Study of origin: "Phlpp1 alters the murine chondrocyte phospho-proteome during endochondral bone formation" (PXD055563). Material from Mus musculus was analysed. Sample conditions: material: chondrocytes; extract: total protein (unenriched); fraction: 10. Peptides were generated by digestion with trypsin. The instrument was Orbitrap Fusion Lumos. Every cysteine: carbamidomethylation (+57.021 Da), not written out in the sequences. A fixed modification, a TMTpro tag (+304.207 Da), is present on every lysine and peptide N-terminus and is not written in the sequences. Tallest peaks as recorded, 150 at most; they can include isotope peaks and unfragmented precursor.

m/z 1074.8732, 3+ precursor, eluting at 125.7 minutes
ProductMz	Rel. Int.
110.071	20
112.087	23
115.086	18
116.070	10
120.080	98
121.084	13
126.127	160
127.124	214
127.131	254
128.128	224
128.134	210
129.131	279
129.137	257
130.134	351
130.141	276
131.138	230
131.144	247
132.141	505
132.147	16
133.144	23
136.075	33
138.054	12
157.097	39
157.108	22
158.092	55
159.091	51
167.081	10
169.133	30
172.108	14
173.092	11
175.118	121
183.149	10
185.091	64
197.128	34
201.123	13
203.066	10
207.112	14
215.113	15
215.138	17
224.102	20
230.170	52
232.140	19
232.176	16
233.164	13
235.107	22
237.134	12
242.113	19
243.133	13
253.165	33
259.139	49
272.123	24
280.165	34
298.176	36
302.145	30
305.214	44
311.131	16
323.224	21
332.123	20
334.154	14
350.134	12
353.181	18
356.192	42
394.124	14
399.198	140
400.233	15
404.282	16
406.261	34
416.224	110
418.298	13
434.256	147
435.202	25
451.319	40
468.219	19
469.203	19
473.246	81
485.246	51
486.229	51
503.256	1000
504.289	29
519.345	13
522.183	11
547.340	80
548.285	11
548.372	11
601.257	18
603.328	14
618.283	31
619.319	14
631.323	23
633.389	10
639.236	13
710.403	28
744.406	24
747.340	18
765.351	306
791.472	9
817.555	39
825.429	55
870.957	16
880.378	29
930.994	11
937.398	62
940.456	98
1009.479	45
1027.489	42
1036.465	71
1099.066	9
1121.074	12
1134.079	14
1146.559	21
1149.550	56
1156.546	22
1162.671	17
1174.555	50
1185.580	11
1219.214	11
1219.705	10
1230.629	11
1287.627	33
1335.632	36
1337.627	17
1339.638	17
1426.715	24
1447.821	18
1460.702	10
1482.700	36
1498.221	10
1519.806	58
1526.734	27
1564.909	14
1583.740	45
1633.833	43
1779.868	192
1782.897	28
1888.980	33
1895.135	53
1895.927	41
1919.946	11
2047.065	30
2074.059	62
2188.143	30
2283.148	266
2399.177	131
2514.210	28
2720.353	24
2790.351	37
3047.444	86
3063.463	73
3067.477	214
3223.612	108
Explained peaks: [(175.12, "y1"), (232.14, "y2"), (416.22, "y4"), (503.26, "y5"), (618.28, "y6"), (765.35, "y7"), (880.38, "y8"), (937.40, "y9"), (469.20, "y9 2+"), (1036.47, "y10"), (1149.55, "y11"), (1335.63, "y12"), (1482.70, "y13"), (1583.74, "y14"), (1779.87, "y16"), (2283.15, "y20"), (434.26, "b1"), (547.34, "b2"), (710.40, "b3"), (825.43, "b4"), (940.46, "b5"), (1027.49, "b6"), (1174.56, "b7"), (870.96, "b12 2+"), (2074.06, "b14"), (2720.35, "b20"), (157.11, "y1-H2O"), (158.09, "y1-NH3"), (215.11, "y2-NH3"), (302.15, "y3-NH3"), (399.20, "y4-NH3"), (485.25, "y5-H2O"), (486.23, "y5-NH3"), (601.26, "y6-NH3"), (747.34, "y7-H2O"), (1009.48, "b6-H2O"), (1156.55, "b7-H2O"), (1426.72, "b9-NH3"), (2790.35, "b21-NH3"), (406.26, "a1"), (519.35, "a2"), (1146.56, "a7"), (157.10, "int VG"), (167.08, "int SP-H2O"), (169.13, "int PV-CO"), (185.09, "int SP"), (197.13, "int PV"), (201.12, "int VT"), (203.07, "int DS"), (207.11, "int SF-CO"), (224.10, "int PSG-H2O"), (235.11, "int SF"), (242.11, "int PSG"), (272.12, "int VGD"), (280.17, "int PVT-H2O"), (298.18, "int PVT"), (332.12, "int DSF-H2O"), (334.15, "int FW"), (350.13, "int DSF"), (394.12, "int YDD"), (435.20, "int TFW"), (504.29, "int SFIR"), (548.29, "int TFWI"), (631.32, "int PVTFW"), (744.41, "int PVTFWI"), (112.09, "imm. R-NH3"), (120.08, "imm. F"), (136.08, "imm. Y"), (159.09, "imm. W"), (305.21, "whole tag"), (126.13, "tag reporter"), (127.12, "tag reporter"), (127.13, "tag reporter"), (128.13, "tag reporter"), (128.13, "tag reporter"), (129.13, "tag reporter"), (129.14, "tag reporter"), (130.13, "tag reporter"), (130.14, "tag reporter"), (131.14, "tag reporter"), (131.14, "tag reporter"), (132.14, "tag reporter"), (132.15, "tag reporter"), (133.14, "tag reporter"), (121.08, "imm. F M+1")]
Peptide: EIYDDSFIRPVTFWIVGDFDSPSGR
Assignment confidence: 99%
Alternative assignments: none close
PTMs: only the fixed ones; Molecular formula: C143[13C]7H217N33[15N]2O44; Precursor mass error: -0.5 ppm; Explained intensity: 80%; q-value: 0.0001; Protein match: UDP-glucose:glycoprotein glucosyltransferase 1 (Uggt1, Q6P5E4); Order not fixed by the main ion series: I8-R9, P10-V11, P22-S23